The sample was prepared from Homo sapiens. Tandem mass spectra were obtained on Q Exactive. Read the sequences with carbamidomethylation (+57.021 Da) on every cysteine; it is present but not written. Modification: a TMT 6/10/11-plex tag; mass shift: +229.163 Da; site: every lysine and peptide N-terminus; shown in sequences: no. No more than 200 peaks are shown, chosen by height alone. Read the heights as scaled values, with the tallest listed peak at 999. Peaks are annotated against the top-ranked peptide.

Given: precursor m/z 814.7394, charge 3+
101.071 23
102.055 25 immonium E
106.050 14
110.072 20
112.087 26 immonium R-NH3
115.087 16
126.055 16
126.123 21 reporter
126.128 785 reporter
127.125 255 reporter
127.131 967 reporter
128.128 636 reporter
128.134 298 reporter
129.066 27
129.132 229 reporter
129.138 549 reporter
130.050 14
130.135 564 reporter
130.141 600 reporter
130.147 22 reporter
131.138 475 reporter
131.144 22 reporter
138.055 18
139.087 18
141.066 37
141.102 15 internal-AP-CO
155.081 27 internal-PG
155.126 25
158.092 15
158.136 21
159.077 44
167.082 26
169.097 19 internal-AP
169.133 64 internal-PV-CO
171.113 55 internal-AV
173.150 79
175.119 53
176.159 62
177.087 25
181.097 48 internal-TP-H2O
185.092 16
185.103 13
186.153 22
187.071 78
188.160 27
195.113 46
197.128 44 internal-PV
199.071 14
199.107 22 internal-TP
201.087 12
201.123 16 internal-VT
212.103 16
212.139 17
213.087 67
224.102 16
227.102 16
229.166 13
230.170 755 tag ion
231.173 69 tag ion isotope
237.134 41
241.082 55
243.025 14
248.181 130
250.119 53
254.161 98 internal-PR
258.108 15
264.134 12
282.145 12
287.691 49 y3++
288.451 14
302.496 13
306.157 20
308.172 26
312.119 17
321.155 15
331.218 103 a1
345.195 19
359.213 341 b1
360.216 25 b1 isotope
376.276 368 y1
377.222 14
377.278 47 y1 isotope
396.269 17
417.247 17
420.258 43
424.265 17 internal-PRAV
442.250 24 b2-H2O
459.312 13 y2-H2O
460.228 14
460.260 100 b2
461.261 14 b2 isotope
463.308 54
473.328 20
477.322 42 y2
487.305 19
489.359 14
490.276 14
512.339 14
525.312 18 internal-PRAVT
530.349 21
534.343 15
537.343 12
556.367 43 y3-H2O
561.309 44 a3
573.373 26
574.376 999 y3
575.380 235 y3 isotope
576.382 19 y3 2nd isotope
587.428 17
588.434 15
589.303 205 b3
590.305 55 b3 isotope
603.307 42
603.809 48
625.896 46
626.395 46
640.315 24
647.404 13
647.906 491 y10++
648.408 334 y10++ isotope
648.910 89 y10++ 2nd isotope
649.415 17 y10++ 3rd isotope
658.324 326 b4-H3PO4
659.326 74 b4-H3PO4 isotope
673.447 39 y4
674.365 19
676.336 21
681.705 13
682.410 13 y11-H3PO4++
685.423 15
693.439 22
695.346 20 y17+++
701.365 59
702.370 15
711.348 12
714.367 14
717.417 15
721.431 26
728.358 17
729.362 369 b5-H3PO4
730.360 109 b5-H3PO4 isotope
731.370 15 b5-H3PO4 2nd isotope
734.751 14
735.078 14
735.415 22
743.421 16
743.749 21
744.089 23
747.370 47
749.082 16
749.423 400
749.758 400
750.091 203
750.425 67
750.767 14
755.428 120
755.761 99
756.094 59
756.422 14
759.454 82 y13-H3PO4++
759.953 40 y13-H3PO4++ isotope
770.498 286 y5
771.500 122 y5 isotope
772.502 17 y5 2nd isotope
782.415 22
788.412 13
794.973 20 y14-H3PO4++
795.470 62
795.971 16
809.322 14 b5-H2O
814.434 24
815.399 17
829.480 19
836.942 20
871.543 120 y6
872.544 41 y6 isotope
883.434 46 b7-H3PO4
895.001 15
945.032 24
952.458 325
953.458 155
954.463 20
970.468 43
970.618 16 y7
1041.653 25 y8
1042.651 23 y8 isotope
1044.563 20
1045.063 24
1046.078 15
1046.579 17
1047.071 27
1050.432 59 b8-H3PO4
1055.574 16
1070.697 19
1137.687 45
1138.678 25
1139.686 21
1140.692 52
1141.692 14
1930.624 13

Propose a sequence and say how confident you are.
ETES(+79.97)APGS(+79.97)PRAVTPVPTK - 99%